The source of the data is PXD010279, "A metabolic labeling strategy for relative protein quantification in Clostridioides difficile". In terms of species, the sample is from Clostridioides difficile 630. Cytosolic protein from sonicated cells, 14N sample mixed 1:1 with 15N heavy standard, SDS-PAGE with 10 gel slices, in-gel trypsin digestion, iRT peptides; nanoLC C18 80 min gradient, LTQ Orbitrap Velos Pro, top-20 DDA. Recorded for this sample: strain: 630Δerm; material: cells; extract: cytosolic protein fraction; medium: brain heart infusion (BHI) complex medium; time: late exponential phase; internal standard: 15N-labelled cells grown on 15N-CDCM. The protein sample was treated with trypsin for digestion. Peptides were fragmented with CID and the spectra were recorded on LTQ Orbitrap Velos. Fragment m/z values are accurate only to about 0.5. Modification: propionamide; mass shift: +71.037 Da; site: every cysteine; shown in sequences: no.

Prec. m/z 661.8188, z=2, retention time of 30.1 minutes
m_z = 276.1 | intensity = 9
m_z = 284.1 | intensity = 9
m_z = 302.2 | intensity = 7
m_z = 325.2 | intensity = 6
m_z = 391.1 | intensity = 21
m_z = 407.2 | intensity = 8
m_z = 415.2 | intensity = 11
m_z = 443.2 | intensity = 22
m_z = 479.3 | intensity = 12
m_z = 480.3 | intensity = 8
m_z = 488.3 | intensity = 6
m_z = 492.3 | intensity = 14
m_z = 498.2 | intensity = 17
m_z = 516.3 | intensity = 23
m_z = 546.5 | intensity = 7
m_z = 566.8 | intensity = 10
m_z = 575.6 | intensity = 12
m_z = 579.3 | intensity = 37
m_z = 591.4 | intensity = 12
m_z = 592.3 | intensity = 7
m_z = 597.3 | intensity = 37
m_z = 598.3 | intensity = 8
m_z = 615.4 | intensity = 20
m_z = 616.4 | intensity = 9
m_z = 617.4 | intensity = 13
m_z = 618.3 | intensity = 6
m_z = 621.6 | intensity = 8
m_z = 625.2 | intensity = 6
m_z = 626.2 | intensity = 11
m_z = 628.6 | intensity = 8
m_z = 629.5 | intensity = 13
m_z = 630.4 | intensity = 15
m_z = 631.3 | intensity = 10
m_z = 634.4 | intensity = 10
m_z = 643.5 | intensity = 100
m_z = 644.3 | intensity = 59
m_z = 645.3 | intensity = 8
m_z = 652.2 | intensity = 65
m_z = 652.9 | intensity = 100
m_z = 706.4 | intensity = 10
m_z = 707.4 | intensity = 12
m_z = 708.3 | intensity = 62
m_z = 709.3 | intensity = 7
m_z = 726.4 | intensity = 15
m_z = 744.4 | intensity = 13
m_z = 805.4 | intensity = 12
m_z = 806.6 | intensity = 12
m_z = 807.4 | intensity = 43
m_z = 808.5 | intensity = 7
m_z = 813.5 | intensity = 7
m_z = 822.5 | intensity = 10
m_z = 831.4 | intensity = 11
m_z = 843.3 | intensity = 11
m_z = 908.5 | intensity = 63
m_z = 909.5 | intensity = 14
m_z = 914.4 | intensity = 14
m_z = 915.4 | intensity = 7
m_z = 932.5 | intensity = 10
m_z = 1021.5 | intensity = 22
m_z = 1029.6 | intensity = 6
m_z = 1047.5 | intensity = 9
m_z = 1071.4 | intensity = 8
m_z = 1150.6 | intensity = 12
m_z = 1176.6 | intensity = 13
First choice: ATELTVESTN[Deamidated]EK
How sure: 0.99
Modifications: deamidation on N10; Chemical formula: C54H91N13O25; Calculated monoisotopic mass: 1321.6249 Da; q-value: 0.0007; Protein: Cell wall binding protein cwp2 (cwp2, Q183M5); Residues: 297-308; Organism: Clostridioides difficile; Precursor neutral mass: 1321.623 Da
Annotated peaks: 652.9 is p-18(2+); 908.5 is y8; 708.3 is y6; 807.4 is y7; 579.3 is y5; 597.3 is b6-18; 516.3 is b5; 1021.5 is y9; 391.1 is y3; 615.4 is b6; 498.2 is b5-18; 726.4 is b7-18; 909.5 is y8 iso1; 914.4 is b9-18; 492.3 is y4; 744.4 is b7; 1176.6 is b11; 1150.6 is y10; 415.2 is b4; 831.4 is b8; 932.5 is b9; 276.1 is y2; 1047.5 is b10; 284.1 is b3-18; 616.4 is b6 iso1; 598.3 is b6-18 iso1; 915.4 is b9-18 iso1; 709.3 is y6 iso1; 813.5 is b8-18; 302.2 is b3; 808.5 is y7 iso1; 488.3 is a5; 1029.6 is b10-18